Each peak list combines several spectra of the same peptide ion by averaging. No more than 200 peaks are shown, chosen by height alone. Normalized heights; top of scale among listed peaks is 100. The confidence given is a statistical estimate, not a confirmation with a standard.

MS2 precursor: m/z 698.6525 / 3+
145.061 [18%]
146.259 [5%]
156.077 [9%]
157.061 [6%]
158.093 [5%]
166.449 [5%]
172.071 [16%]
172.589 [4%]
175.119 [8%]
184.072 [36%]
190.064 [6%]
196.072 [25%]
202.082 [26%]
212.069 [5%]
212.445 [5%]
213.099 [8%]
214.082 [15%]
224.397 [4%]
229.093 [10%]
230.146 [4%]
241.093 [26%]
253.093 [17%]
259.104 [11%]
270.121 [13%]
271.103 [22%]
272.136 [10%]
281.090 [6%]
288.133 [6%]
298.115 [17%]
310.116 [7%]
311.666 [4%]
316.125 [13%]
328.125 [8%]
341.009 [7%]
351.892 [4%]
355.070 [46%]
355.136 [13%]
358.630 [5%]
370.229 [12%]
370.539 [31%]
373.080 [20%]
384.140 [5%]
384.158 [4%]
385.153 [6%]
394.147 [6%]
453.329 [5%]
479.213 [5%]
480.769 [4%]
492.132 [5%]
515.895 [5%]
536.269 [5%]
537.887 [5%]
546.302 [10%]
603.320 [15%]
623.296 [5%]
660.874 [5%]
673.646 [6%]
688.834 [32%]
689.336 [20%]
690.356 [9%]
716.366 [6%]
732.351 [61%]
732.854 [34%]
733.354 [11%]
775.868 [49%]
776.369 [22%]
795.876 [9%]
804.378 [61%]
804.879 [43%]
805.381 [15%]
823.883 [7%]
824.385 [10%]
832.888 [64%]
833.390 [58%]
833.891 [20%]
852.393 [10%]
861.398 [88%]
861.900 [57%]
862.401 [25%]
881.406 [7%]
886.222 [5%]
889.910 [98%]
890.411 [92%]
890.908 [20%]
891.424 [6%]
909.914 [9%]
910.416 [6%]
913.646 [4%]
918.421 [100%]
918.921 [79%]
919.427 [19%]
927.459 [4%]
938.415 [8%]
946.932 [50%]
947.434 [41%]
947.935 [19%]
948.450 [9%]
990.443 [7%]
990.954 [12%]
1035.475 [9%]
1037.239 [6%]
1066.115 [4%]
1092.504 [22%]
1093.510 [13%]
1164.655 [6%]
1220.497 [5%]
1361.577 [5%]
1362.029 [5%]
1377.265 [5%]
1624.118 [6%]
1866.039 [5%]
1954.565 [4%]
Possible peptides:
- SGGGGGGGGGGGGGGGGGGGGAGRGHGRR, probability 90%
Formula: C76H124N40O31; Calculated monoisotopic mass: 2092.9356 Da; Intensity explained: 65%; Backbone bonds with an ion: 9 of 28; From protein: Growth/differentiation factor 7 (Gdf7, P43029); Order taken from the database: S1-G2, G10-R28
Fragment matches:
m/z 175.119: y1 +R
m/z 775.868: y20^2+
m/z 804.378: y21^2+ +G
m/z 832.888: y22^2+ +G
m/z 861.398: y23^2+ +G
m/z 889.910: y24^2+ +G
m/z 918.421: y25^2+ +G
m/z 946.932: y26^2+ +G
m/z 145.061: b2 +SG
m/z 202.082: b3 +G
m/z 259.104: b4 +G
m/z 316.125: b5 +G
m/z 158.093: y1-17
m/z 370.229: y3-18
m/z 795.876: y21-17^2+
m/z 824.385: y22-17^2+
m/z 881.406: y24-17^2+
m/z 909.914: y25-17^2+
m/z 938.415: y26-17^2+
m/z 184.072: b3-18
m/z 241.093: b4-18
m/z 298.115: b5-18
m/z 355.136: b6-18
m/z 288.133: a5
m/z 172.071: internal GGG
m/z 229.093: internal GGGG
m/z 776.369: y20^2+ isotope
m/z 804.879: y21^2+ isotope
m/z 805.381: y21^2+ 2nd isotope
m/z 833.390: y22^2+ isotope
m/z 833.891: y22^2+ 2nd isotope
m/z 861.900: y23^2+ isotope
m/z 862.401: y23^2+ 2nd isotope
m/z 890.411: y24^2+ isotope
m/z 890.908: y24^2+ 2nd isotope
m/z 891.424: y24^2+ 3rd isotope
m/z 910.416: y25-17^2+ isotope
m/z 918.921: y25^2+ isotope
m/z 919.427: y25^2+ 2nd isotope
m/z 947.434: y26^2+ isotope
m/z 947.935: y26^2+ 2nd isotope
m/z 948.450: y26^2+ 3rd isotope

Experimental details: Source organism: Mus musculus. Fragmentation used: HCD.